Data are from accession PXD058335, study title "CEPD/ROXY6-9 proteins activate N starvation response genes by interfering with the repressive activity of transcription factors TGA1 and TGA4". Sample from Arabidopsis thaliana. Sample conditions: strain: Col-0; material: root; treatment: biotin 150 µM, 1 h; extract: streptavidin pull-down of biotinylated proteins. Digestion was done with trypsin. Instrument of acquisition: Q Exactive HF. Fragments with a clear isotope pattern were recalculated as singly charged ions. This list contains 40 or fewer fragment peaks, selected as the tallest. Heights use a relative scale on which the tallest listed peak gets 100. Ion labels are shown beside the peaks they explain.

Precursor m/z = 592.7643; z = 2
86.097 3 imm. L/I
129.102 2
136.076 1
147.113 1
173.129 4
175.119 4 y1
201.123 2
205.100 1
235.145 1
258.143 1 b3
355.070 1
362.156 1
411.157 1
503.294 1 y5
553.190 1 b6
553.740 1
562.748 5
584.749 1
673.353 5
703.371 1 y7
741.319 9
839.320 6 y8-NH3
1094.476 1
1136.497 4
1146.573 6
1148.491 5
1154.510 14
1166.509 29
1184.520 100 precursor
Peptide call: SGLADAEASVAR plus a calcium ion in place of two protons (+37.947 Da), site not determined 0.40
Observed mass: 1183.514 Da